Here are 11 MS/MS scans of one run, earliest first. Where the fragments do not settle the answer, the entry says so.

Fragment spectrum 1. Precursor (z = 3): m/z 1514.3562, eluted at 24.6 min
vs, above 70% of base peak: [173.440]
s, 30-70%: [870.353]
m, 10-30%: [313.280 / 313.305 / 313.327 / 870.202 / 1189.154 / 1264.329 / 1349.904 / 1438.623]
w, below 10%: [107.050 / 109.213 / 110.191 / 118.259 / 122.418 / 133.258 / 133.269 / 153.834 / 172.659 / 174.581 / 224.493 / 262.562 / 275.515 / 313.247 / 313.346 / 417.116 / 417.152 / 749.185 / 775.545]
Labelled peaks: none
Peptide call: none found

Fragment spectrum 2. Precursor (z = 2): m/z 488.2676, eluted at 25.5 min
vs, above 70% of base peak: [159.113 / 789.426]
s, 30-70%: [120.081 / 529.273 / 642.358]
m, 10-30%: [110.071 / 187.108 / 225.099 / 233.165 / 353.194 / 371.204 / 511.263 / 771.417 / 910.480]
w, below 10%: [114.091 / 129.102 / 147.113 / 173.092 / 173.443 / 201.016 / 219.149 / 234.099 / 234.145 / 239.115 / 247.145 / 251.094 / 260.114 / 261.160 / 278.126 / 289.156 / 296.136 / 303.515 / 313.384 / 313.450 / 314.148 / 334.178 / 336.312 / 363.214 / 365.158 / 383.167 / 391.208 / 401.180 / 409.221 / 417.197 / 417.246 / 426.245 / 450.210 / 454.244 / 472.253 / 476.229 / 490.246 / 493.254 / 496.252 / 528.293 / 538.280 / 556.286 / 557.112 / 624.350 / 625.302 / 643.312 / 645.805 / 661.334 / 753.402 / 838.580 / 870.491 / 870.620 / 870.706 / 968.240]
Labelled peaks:
a2	159.113
y7	789.426
y5	529.273
y6	642.358
Imm-F	120.081
b2	187.108
internal FL-CO	233.165
y3	371.204
y7-H2O	771.417
y5-H2O	511.263
y3-H2O	353.194
Imm-H	110.071
internal HS	225.099
internal GTHS	383.167
y6-H2O	624.350
internal GTH	296.136
y1-H2O	129.102
y4	472.253
y2	234.145
b3	334.178
internal FL	261.160
y8-H2O	870.491
internal LGTH	409.221
internal TH	239.115
internal GTH-H2O	278.126
y4-H2O	454.244
internal VF-CO	219.149
internal VF	247.145
y1	147.113
Peptide call: SVFLGTHSK (very strong)
Mods: none | Elemental formula: C44H70N12O13 | Precursor mass error: +2.2 ppm | Share of listed intensity explained: 83% | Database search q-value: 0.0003 | Protein's organism: Homo sapiens

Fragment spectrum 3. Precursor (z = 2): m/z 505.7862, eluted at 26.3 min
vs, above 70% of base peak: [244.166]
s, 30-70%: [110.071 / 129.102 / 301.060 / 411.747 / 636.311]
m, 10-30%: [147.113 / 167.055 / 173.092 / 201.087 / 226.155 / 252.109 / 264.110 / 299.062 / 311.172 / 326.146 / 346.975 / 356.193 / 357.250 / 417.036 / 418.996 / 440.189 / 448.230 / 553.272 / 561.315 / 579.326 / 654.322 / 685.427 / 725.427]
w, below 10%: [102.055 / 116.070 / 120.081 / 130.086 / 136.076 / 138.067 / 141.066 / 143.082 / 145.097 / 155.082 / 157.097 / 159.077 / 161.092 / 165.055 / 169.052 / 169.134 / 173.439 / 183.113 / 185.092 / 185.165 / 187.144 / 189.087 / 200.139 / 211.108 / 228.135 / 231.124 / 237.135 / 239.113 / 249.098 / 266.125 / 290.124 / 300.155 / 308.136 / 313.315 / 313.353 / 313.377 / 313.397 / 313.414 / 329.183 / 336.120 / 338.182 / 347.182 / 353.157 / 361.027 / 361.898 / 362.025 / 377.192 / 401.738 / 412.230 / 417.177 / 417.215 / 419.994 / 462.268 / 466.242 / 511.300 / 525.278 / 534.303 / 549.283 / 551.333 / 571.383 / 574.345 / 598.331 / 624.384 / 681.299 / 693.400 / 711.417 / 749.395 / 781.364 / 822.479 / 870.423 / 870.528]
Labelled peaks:
y2	244.166
b6-H2O	636.311
Imm-H	110.071
y1-H2O	129.102
y7++	411.747
y6	685.427
y2-H2O	226.155
y1	147.113
b4	440.189
b6	654.322
b5	553.272
b3	326.146
internal NLT-H2O	311.172
y3	357.250
internal THNL	466.242
y7	822.479
y5	571.383
b7-H2O	749.395
y1-NH3	130.086
a2	161.092
b3-H2O	308.136
b2	189.087
a5	525.278
y8++	462.268
internal NLT	329.183
internal THN	353.157
Peptide call: STHNLTLPK (very strong)
Mods: none | Elemental formula: C44H75N13O14 | Precursor mass error: +2.2 ppm | Share of listed intensity explained: 49% | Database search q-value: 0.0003 | Protein's organism: Homo sapiens

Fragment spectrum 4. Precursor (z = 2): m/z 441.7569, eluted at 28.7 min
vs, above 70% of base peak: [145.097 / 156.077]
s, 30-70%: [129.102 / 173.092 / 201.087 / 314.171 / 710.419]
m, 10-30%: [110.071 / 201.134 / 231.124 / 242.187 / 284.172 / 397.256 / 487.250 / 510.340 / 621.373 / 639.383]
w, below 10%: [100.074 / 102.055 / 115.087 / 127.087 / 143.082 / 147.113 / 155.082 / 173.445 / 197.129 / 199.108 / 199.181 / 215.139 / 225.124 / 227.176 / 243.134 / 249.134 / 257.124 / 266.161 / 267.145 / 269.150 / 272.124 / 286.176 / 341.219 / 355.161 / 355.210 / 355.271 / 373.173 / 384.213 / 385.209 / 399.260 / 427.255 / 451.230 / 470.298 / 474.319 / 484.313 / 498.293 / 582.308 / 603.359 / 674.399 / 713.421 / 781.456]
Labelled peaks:
a2	145.097
y1	156.077
b2	173.092
internal AEL	314.171
y6	710.419
internal AE	201.087
y2	284.172
internal LK	242.187
y4	510.340
Imm-H	110.071
y5-H2O	621.373
y5	639.383
y3	397.256
y7	781.456
internal EL	243.134
internal AAE	272.124
internal AA	143.082
y2-H2O	266.161
internal AELL	427.255
internal AAEL	385.209
internal AA-CO	115.087
internal EL-CO	215.139
b4	373.173
b2-H2O	155.082
Imm-E	102.055
internal LL-CO	199.181
internal LL	227.176
b4-H2O	355.161
internal LLK	355.271
internal EL-H2O	225.124
y2-NH3	267.145
internal ELLK	484.313
Peptide call: TAAELLKH (very strong)
Mods: none | Elemental formula: C39H67N11O12 | Precursor mass error: +2.5 ppm | Share of listed intensity explained: 81% | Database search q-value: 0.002 | Protein's organism: Homo sapiens

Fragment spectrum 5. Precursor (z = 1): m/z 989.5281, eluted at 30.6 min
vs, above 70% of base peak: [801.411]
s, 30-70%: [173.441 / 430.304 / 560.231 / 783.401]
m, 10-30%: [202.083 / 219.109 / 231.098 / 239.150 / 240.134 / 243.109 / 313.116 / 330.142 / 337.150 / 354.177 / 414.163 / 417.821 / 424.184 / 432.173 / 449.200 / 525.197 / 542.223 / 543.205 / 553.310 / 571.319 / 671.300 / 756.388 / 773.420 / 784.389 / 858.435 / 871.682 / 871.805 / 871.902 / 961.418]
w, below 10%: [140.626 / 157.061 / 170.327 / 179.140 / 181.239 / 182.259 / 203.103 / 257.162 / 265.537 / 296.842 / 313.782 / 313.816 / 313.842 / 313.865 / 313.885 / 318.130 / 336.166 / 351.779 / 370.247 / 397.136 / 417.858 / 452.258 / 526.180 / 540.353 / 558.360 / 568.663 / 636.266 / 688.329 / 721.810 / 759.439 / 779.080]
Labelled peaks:
b7	801.411
b7-H2O	783.401
b5	560.231
y4	430.304
b2	231.098
internal SNQ	330.142
b5-NH3	543.205
b4	432.173
b6-NH3	671.300
b8	858.435
b7-NH3	784.389
a7	773.420
b5-H2O	542.223
b4-H2O	414.163
internal SN	202.083
internal NQ	243.109
b6	688.329
a2	203.103
b3	318.130
internal QKL	370.247
y7	759.439
y5	558.360
internal QK	257.162
Peptide call: TESNQKLGL (very strong)
Mods: none | Elemental formula: C41H72N12O16 | Precursor mass error: +1.9 ppm | Share of listed intensity explained: 53% | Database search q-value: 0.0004 | Protein's organism: Homo sapiens

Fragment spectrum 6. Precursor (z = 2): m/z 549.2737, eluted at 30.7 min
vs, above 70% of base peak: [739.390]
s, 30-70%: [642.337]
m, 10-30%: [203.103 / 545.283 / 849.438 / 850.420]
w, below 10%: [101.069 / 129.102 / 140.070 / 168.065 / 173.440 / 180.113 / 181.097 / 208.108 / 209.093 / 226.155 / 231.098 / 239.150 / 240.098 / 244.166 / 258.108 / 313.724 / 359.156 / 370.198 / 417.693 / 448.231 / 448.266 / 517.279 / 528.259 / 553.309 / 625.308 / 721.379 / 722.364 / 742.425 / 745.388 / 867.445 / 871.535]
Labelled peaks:
y6	739.390
y5	642.337
y4	545.283
y7-H2O	849.438
y7-NH3	850.420
a2	203.103
b2	231.098
y7	867.445
y6++	370.198
y5-NH3	625.308
y6-NH3	722.364
internal EQ-H2O	240.098
b3	359.156
y6-H2O	721.379
internal EQ	258.108
internal PPPR	448.266
y3	448.231
y4-NH3	528.259
Peptide call: TEQPPPRSW (very strong)
Mods: none | Elemental formula: C49H72N14O15 | Precursor mass error: +2.4 ppm | Share of listed intensity explained: 82% | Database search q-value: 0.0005 | Protein's organism: Homo sapiens

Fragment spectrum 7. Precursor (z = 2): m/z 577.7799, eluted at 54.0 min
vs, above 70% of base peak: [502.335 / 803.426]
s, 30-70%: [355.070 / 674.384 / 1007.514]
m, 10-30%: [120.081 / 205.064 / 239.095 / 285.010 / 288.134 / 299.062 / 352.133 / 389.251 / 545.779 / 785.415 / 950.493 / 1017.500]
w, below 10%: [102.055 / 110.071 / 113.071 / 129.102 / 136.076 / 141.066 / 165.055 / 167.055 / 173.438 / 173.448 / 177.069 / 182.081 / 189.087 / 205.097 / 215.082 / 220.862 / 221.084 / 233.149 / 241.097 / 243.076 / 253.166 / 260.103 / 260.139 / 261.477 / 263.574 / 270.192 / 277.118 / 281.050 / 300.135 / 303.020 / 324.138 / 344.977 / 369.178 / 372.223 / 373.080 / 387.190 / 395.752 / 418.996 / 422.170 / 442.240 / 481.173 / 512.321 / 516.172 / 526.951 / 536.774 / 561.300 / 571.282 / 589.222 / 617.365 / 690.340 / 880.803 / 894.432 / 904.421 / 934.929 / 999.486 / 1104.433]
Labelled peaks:
y4	502.335
y7	803.426
y6	674.384
y9	1007.514
y8	950.493
b2	205.064
Imm-F	120.081
b3	352.133
y7-H2O	785.415
y3	389.251
precursor-CH4SO++	545.779
b3-CH4SO	288.134
y5	617.365
a2	177.069
b2-CH4SO	141.066
a3	324.138
internal FE	277.118
y3-NH3	372.223
b6-CH4SO	589.222
y2	233.149
internal GDIR	442.240
internal IR	270.192
b4	481.173
Imm-E	102.055
internal GF	205.097
Peptide call: M[+15.9949]GFEGDIRTI (very strong)
Mods: oxidation on M1 | Elemental formula: C49H79N13O17S | Precursor mass error: +1.3 ppm | Share of listed intensity explained: 66% | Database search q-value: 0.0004 | Protein's organism: Homo sapiens

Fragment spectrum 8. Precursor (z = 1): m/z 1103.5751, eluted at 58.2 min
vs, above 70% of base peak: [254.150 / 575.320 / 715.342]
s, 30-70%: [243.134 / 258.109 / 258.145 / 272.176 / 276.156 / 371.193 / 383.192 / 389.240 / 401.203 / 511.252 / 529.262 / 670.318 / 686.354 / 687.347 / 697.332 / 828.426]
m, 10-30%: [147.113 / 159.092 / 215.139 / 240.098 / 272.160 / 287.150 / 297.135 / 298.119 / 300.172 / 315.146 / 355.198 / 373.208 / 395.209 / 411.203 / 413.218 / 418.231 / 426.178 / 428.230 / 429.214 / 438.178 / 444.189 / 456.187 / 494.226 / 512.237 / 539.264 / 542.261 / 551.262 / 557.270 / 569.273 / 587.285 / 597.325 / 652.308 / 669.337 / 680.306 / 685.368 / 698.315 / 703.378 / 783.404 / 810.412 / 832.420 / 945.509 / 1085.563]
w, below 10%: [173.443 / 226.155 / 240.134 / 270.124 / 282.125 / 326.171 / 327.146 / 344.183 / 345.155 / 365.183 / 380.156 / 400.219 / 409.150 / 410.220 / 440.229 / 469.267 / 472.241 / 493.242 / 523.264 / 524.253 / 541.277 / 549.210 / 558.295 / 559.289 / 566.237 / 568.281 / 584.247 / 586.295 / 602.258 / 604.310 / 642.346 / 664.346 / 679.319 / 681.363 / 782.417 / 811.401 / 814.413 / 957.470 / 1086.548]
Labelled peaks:
y4	575.320
b6	715.342
b4	401.203
b6-H2O	697.332
internal LEQ	371.193
y2	276.156
b5	529.262
y2-H2O	258.145
y3	389.240
b5-H2O	511.252
y5-NH3	686.354
a6	687.347
b7	828.426
b4-H2O	383.192
internal EQW	444.189
internal EQW-H2O	426.178
y6	832.420
y5	703.378
b5-NH3	512.237
internal LEQW	557.270
Imm-W	159.092
y5-H2O	685.368
internal QWI	428.230
internal WIE-H2O	411.203
a4	373.208
y1	147.113
b6-NH3	698.315
b7-H2O	810.412
b3	272.160
precursor-H2O	1085.563
internal WIE	429.214
y7	945.509
internal TLE-H2O	326.171
precursor-NH3	1086.548
y6-H2O	814.413
internal TLE	344.183
b7-NH3	811.401
y4-NH3	558.295
b8	957.470
internal TLEQ	472.241
Peptide call: GTLEQWIEK (very strong)
Mods: none | Elemental formula: C50H78N12O16 | Precursor mass error: +1.8 ppm | Share of listed intensity explained: 54% | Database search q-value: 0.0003 | Protein's organism: Homo sapiens

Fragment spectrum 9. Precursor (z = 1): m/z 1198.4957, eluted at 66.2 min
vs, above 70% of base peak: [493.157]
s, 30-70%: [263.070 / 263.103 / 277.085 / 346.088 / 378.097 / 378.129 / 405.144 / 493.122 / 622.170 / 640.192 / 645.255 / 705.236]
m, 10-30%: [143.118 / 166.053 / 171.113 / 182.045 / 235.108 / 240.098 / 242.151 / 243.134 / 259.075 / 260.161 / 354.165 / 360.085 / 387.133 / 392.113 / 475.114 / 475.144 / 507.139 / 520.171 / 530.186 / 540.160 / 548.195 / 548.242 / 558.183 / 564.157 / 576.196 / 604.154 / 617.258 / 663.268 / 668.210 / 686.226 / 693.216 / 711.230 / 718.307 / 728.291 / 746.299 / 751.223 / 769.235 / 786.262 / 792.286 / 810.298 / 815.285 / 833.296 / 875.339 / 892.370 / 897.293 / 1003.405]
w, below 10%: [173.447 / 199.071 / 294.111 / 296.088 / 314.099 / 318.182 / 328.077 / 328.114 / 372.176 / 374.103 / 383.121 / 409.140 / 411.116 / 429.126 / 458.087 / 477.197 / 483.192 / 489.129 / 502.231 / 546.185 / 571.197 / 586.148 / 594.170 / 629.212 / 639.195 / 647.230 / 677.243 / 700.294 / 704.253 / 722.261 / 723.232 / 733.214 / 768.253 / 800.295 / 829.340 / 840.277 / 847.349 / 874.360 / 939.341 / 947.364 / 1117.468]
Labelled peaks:
b6-H2O	645.255
a2	143.118
b6	663.268
b2	171.113
y2-H2O	242.151
b7-CH4SO	746.299
b7-H2O	792.286
b8-CH4SO	875.339
b9-CH4SO	1003.405
b7	810.298
y2	260.161
b8	939.341
b3	318.182
Peptide call: AVFDDDM[+15.9949]EQL (strong)
Mods: oxidation on M7 | Elemental formula: C50H75N11O21S | Precursor mass error: +2.0 ppm | Share of listed intensity explained: 14% | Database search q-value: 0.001 | Protein's organism: Homo sapiens

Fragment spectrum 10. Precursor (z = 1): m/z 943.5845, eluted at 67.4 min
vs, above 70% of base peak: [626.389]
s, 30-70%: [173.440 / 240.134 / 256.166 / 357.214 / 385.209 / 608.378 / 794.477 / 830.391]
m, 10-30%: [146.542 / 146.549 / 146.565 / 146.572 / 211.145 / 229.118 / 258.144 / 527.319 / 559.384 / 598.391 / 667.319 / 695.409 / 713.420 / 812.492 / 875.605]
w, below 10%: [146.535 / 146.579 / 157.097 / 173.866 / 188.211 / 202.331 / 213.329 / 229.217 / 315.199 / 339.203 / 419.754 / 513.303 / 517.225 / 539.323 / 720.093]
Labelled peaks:
b6	626.389
internal EK-H2O	240.134
b3	256.166
b6-H2O	608.378
a4	357.214
b4	385.209
b8-H2O	794.477
b7	713.420
internal VE	229.118
y5	559.384
b7-H2O	695.409
internal EK	258.144
b8	812.492
a6	598.391
b5	513.303
b2	157.097
Peptide call: GVVEKLSVL (very strong)
Mods: none | Elemental formula: C43H78N10O13 | Precursor mass error: +2.4 ppm | Share of listed intensity explained: 64% | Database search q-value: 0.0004 | Protein's organism: Homo sapiens

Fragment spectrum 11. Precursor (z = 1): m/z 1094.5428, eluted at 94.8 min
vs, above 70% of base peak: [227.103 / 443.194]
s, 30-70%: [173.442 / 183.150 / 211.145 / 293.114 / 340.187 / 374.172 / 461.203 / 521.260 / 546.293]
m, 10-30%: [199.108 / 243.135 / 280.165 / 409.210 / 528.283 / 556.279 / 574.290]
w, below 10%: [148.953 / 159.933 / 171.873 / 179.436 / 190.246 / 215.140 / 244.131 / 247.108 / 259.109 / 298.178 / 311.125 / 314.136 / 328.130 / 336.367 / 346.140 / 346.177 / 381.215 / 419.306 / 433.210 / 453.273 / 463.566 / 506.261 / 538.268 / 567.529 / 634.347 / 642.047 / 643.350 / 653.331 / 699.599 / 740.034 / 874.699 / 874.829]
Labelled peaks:
b2	227.103
b4-H2O	443.194
a5	546.293
internal LP-CO	183.150
internal PLE	340.187
b3	374.172
internal LP	211.145
b4	461.203
y4	521.260
y2-H2O	293.114
a2	199.108
internal SLP-H2O	280.165
b5-H2O	556.279
internal LE	243.135
b5	574.290
y2	311.125
a4	433.210
internal LPLE	453.273
b6-H2O	653.331
y5	634.347
internal SLP	298.178
a3	346.177
internal LE-CO	215.140
Peptide call: PEFSLPLEY (very strong)
Mods: none | Elemental formula: C53H75N9O16 | Precursor mass error: +2.1 ppm | Share of listed intensity explained: 80% | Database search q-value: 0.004 | Protein's organism: Homo sapiens

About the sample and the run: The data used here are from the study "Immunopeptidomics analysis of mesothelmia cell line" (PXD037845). The sample analysed here came from Homo sapiens. The peptides were analyzed without enzymatic digestion. The spectra were recorded on Orbitrap Fusion.